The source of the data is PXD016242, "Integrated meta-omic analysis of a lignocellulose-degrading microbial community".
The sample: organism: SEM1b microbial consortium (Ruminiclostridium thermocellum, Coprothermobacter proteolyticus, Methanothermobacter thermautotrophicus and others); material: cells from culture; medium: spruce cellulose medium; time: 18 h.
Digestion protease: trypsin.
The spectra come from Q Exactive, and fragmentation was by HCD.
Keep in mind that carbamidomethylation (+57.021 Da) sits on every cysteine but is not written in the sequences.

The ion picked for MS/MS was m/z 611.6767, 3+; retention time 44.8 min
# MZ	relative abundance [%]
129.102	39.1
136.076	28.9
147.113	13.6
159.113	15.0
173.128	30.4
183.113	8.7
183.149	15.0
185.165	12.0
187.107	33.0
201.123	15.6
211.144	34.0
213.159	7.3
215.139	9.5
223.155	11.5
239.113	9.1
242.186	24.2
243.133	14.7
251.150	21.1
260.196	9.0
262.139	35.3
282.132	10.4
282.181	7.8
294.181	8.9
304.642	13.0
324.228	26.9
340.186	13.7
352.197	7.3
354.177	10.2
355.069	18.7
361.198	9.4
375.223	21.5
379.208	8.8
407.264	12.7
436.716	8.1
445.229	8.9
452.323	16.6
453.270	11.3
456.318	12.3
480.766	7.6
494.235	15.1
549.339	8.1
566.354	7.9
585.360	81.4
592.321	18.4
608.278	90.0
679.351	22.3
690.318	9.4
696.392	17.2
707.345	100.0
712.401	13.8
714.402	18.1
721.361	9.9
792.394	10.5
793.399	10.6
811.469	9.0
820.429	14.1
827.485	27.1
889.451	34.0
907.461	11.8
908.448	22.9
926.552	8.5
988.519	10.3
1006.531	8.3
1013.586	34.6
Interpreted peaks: 262.14 is y2 +KD, 375.22 is y3 +L, 585.36 is y5 +PL, 714.40 is y6 +E, 827.49 is y7 +I, 926.55 is y8 +V, 1013.59 is y9 +S, 251.15 is b2 +HL, 379.21 is b3 +Q, 494.24 is b4 +D, 608.28 is b5 +N, 304.64 is b5++, 707.35 is b6 +V, 354.18 is b6++, 820.43 is b7 +L, 907.46 is b8 +S, 1006.53 is b9 +V, 696.39 is y6-H2O, 361.20 is b3-H2O, 690.32 is b6-NH3, 889.45 is b8-H2O, 445.23 is b8-H2O++, 988.52 is b9-H2O, 223.16 is a2, 679.35 is a6, 159.11 is internal-SV-CO, 173.13 is internal-LS-CO, 183.11 is internal-LS-H2O, 183.15 is internal-PL-CO, 185.17 is internal-VL-CO, 187.11 is internal-SV, 201.12 is internal-LS, 211.14 is internal-PL, 213.16 is internal-VL, 215.14 is internal-IE-CO, 242.19 is internal-LK, 243.13 is internal-IE, 324.23 is internal-PLL, 340.19 is internal-IEP, 452.32 is internal-PLLK, 453.27 is internal-IEPL
Peptide: HLQDNVLSVIEPLLKD - 0.99
Elemental formula: C82H137N21O26
Precursor error: +2.1 ppm
Explained intensity: 75%
Backbone bonds with an ion: 12 of 15
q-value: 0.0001
Precursor neutral mass: 1832.008 Da